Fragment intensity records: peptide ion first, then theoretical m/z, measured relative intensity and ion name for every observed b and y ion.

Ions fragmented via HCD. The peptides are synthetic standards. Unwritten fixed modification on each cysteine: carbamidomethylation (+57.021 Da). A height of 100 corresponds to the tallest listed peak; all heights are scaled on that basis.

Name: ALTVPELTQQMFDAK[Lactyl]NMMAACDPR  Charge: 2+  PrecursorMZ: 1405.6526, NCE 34
175.119 ... 9 <y1>
185.128 ... 9 <b2>
272.172 ... 100 <y2>
286.176 ... 14 <b3>
385.245 ... 1 <b4>
387.199 ... 1 <y3>
611.340 ... 1 <b6>
724.424 ... 1 <b7>
1081.589 ... 1 <b10>
1212.629 ... 1 <b11>

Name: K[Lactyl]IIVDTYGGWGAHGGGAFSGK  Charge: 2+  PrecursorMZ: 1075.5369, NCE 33
147.113 ... 18 <y1>
204.134 ... 7 <y2>
291.166 ... 18 <y3>
314.207 ... 100 <b2>
427.292 ... 52 <b3>
438.235 ... 11 <y4>
509.272 ... 3 <y5>
526.360 ... 8 <b4>
566.293 ... 5 <y6>
623.315 ... 11 <y7>
641.387 ... 5 <b5>
680.336 ... 32 <y8>
742.435 ... 3 <b6>
812.861 ... 3 <y17++>
817.395 ... 31 <y9>
862.395 ... 4 <y18++>
888.432 ... 7 <y10>
918.937 ... 4 <y19++>
945.454 ... 27 <y11>
1131.533 ... 13 <y12>
1188.554 ... 14 <y13>
1245.576 ... 37 <y14>
1408.639 ... 20 <y15>
1509.687 ... 20 <y16>
1624.714 ... 25 <y17>
1723.782 ... 20 <y18>
1836.866 ... 9 <y19>

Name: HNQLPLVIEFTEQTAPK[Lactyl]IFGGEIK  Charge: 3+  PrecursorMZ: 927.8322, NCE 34
147.113 ... 9 <y1>
252.109 ... 12 <b2>
260.197 ... 11 <y2>
295.656 ... 5 <b5++>
352.198 ... 2 <b6++>
380.168 ... 14 <b3>
389.239 ... 2 <y3>
401.732 ... 17 <b7++>
446.261 ... 6 <y4>
458.274 ... 12 <b8++>
493.252 ... 50 <b4>
503.282 ... 24 <y5>
522.795 ... 7 <b9++>
530.805 ... 21 <y9++>
566.324 ... 4 <y10++>
590.305 ... 3 <b5>
596.330 ... 1 <b10++>
646.854 ... 2 <b11++>
650.351 ... 38 <y6>
703.389 ... 28 <b6>
763.435 ... 20 <y7>
802.457 ... 62 <b7>
915.541 ... 31 <b8>
963.551 ... 6 <y8>
1044.584 ... 32 <b9>
1060.604 ... 100 <y9>
1131.641 ... 33 <y10>
1191.652 ... 12 <b10>
1232.688 ... 22 <y11>
1292.700 ... 6 <b11>
1360.747 ... 6 <y12>
1421.742 ... 6 <b12>
1489.790 ... 4 <y13>
1549.801 ... 2 <b13>
1590.837 ... 3 <y14>
1650.849 ... 1 <b14>
1721.886 ... 2 <b15>
1737.906 ... 1 <y15>

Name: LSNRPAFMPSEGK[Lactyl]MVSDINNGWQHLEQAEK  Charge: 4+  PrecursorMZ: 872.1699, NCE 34
147.113 ... 15 <y1>
201.123 ... 10 <b2>
276.155 ... 9 <y2>
315.166 ... 1 <b3>
347.193 ... 20 <y3>
393.716 ... 4 <b7++>
427.722 ... 2 <y7++>
459.237 ... 6 <b8++>
471.267 ... 18 <b4>
475.251 ... 13 <y4>
584.791 ... 1 <y9++>
604.294 ... 25 <y5>
613.302 ... 5 <y10++>
639.357 ... 10 <b6>
670.323 ... 6 <y11++>
717.378 ... 18 <y6>
727.345 ... 12 <y12++>
744.369 ... 8 <b13++>
783.887 ... 9 <y13++>
786.426 ... 47 <b7>
841.400 ... 7 <y14++>
854.437 ... 38 <y7>
857.071 ... 2 <y22+++>
884.916 ... 34 <y15++>
917.466 ... 100 <b8>
934.450 ... 22 <y16++>
982.495 ... 17 <y8>
999.971 ... 18 <y17++>
1100.029 ... 3 <y18++>
1101.551 ... 10 <b10>
1128.539 ... 3 <y19++>
1168.575 ... 9 <y9>
1225.596 ... 21 <y10>
1230.594 ... 21 <b11>
1236.577 ... 4 <y21++>
1285.103 ... 3 <y22++>
1287.615 ... 25 <b12>
1339.639 ... 16 <y11>
1453.682 ... 20 <y12>
1487.731 ... 12 <b13>
1566.766 ... 5 <y13>
1768.825 ... 7 <y15>
1998.934 ... 2 <y17>

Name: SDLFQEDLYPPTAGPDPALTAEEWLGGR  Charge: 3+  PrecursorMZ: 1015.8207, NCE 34
175.119 ... 12 <y1>
203.066 ... 2 <b2>
232.140 ... 5 <y2>
289.162 ... 14 <y3>
316.150 ... 18 <b3>
402.246 ... 10 <y4>
463.219 ... 6 <b4>
588.325 ... 15 <y5>
591.277 ... 4 <b5>
650.338 ... 7 <y12++>
717.368 ... 15 <y6>
720.320 ... 3 <b6>
820.407 ... 2 <y16++>
835.347 ... 8 <b7>
846.410 ... 17 <y7>
917.448 ... 29 <y8>
919.458 ... 11 <y18++>
948.431 ... 7 <b8>
967.984 ... 100 <y19++>
1018.495 ... 55 <y9>
1111.494 ... 6 <b9>
1131.579 ... 22 <y10>
1202.616 ... 7 <y11>
1299.669 ... 98 <y12>
1414.696 ... 6 <y13>
1511.749 ... 10 <y14>
1568.770 ... 16 <y15>
1639.807 ... 6 <y16>
1740.855 ... 4 <y17>
1837.908 ... 2 <y18>

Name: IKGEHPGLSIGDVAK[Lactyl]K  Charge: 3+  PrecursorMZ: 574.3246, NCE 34
147.113 ... 31 <y1>
242.186 ... 6 <b2>
259.171 ... 3 <y4++>
283.158 ... 2 <b5++>
345.195 ... 3 <y6++>
347.229 ... 53 <y2>
360.195 ... 18 <b7++>
416.737 ... 6 <b8++>
418.266 ... 41 <y3>
428.250 ... 5 <b4>
460.253 ... 11 <b9++>
517.334 ... 33 <y4>
565.309 ... 45 <b5>
578.832 ... 24 <y11++>
602.820 ... 6 <b12++>
632.361 ... 14 <y5>
647.362 ... 6 <y12++>
652.354 ... 6 <b13++>
689.383 ... 100 <y6>
719.383 ... 11 <b7>
740.394 ... 54 <y14++>
802.467 ... 18 <y7>
804.441 ... 38 <y15++>
832.468 ... 8 <b8>
889.499 ... 37 <y8>
919.500 ... 22 <b9>
1002.583 ... 10 <y9>
1032.584 ... 2 <b10>
1059.604 ... 18 <y10>
1156.657 ... 56 <y11>
1204.632 ... 4 <b12>

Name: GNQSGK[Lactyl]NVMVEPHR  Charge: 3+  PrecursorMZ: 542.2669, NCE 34
172.072 ... 20 <b2>
175.119 ... 43 <y1>
205.119 ... 6 <y3++>
300.130 ... 6 <b3>
312.178 ... 5 <y2>
319.174 ... 3 <y5++>
379.675 ... 1 <b7++>
384.695 ... 3 <y6++>
387.162 ... 4 <b4>
409.231 ... 100 <y3>
429.209 ... 2 <b8++>
444.184 ... 2 <b5>
538.273 ... 53 <y4>
591.308 ... 4 <y9++>
619.819 ... 1 <y10++>
637.342 ... 91 <y5>
644.300 ... 2 <b6>
663.335 ... 2 <y11++>
758.343 ... 4 <b7>
768.382 ... 90 <y6>
784.386 ... 9 <y13++>
857.411 ... 5 <b8>
867.451 ... 20 <y7>
981.493 ... 26 <y8>
988.452 ... 2 <b9>
1238.631 ... 3 <y10>

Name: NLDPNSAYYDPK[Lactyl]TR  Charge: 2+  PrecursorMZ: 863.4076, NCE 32
175.119 ... 15 <y1>
228.134 ... 35 <b2>
276.167 ... 1 <y2>
343.161 ... 16 <b3>
440.214 ... 4 <b4>
476.283 ... 1 <y3>
507.748 ... 1 <y7++>
554.257 ... 1 <b5>
573.336 ... 100 <y4>
586.783 ... 1 <y9++>
641.289 ... 1 <b6>
688.362 ... 12 <y5>
692.331 ... 10 <y11++>
712.326 ... 4 <b7>
851.426 ... 20 <y6>
1014.489 ... 24 <y7>
1085.526 ... 13 <y8>
1153.480 ... 1 <b10>
1172.558 ... 14 <y9>
1286.601 ... 3 <y10>
1383.654 ... 23 <y11>
1498.681 ... 4 <y12>

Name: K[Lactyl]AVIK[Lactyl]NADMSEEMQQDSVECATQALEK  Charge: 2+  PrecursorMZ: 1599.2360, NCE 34
147.113 ... 4 <y1>
272.160 ... 38 <b2>
276.155 ... 7 <y2>
371.229 ... 100 <b3>
389.239 ... 9 <y3>
460.277 ... 19 <y4>
484.313 ... 18 <b4>
588.335 ... 10 <y5>
684.429 ... 10 <b5>
689.383 ... 14 <y6>
760.420 ... 11 <y7>
798.472 ... 4 <b6>
869.509 ... 7 <b7>
984.536 ... 7 <b8>